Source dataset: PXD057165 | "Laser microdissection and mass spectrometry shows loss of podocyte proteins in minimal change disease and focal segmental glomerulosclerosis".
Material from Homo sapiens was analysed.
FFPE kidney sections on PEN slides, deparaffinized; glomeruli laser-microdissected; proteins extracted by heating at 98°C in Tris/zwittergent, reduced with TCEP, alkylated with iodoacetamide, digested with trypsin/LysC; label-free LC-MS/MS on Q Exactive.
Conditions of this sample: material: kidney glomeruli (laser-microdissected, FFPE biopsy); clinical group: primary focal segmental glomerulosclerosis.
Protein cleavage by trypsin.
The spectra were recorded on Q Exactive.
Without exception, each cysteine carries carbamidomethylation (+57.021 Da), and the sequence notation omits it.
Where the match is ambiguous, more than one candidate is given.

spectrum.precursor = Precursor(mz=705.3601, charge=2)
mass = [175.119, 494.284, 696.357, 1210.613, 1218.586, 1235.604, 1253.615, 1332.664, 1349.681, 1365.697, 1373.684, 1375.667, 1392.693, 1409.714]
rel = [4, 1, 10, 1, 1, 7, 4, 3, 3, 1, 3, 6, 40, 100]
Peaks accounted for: y1 175.119; y3 494.284; precursor-H2O^2 696.357; y9 1210.613; b10-NH3 1218.586; b10 1235.604; precursor 1409.714
Potential peptides: {"QAK[+14.0157]QESTEYRR": "very weak, 20%", "QAKQESTE[+14.0157]YRR": "very weak, 10%", "QAKQE[+14.0157]STEYRR": "very weak, 10%"}
Same sequence; the site is what is uncertain.
Measured neutral mass: 1408.706 Da